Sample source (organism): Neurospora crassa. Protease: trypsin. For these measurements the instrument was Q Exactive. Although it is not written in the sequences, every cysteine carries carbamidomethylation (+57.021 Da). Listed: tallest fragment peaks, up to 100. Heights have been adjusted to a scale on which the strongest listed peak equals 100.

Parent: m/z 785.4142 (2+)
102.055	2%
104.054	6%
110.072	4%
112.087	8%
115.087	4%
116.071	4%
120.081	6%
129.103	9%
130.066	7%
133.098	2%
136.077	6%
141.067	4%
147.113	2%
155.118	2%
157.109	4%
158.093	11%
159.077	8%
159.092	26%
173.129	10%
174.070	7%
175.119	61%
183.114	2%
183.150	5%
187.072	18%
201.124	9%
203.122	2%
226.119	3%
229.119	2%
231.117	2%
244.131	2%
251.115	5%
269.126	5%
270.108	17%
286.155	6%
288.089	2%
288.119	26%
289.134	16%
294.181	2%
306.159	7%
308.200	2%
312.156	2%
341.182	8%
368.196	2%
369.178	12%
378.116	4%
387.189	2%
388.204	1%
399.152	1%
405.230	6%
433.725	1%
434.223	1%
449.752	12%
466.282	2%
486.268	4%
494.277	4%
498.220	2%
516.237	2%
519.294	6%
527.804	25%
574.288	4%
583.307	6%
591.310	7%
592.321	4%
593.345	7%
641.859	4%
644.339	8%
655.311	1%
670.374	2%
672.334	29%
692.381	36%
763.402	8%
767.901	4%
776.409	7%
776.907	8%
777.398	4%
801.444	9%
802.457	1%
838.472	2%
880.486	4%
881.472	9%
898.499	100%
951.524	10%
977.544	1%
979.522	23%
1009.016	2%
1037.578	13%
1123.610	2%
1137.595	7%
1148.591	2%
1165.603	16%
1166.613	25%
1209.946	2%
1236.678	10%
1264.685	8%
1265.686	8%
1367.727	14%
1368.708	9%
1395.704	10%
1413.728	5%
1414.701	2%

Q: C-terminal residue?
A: R = arginine.

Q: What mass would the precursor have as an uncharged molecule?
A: Applying (m/z − 1.00728) × 2 yields 1568.814 Da.

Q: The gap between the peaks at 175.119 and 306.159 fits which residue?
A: A gap of 131.040 fits methionine (M), residue mass 131.040.

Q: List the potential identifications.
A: GETVERPPIWVMR
Match confidence: 0.99

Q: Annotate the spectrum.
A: imm E at 102.055, imm M at 104.054, imm R-NH3 at 112.087, y(1)-H2O+ at 157.109, y(1)-NH3+ at 158.093, a(2)+ at 159.077, imm W at 159.092, TV-CO internal at 173.129, y(1)+ at 175.119, TV-H2O internal at 183.114, b(2)+ at 187.072, TV internal at 201.124, VM-CO internal at 203.122, VE internal at 229.119, VM internal at 231.117, b(3)-H2O+ at 270.108, WV internal at 286.155, b(3)+ at 288.119, y(2)-NH3+ at 289.134, y(2)+ at 306.159, PPI internal at 308.200, b(4)-H2O+ at 369.178, b(4)+ at 387.189, y(3)-NH3+ at 388.204, y(3)+ at 405.230, b(8)++ at 433.725, b(8)++ isotope at 434.223, y(7)++ at 449.752, TVER internal at 486.268, PPIW internal at 494.277, b(5)-H2O+ at 498.220, b(5)+ at 516.237, y(8)-NH3++ at 519.294, y(8)++ at 527.804, y(4)-NH3+ at 574.288, b(10)++ at 583.307, y(4)+ at 591.310, y(9)++ at 592.321, PPIWV internal at 593.345, y(10)++ at 641.859, a(6)+ at 644.339, b(6)-NH3+ at 655.311, b(6)+ at 672.334, y(11)++ at 692.381, precursor-H2O++ at 776.409, precursor-NH3++ at 776.907, y(6)+ at 801.444, y(7)-NH3+ at 881.472, y(7)+ at 898.499, a(9)+ at 951.524, b(9)+ at 979.522, y(8)-NH3+ at 1037.578, b(10)-NH3+ at 1148.591, b(10)+ at 1165.603, y(9)-NH3+ at 1166.613, a(11)+ at 1236.678, b(11)+ at 1264.685, y(10)-NH3+ at 1265.686, b(12)+ at 1395.704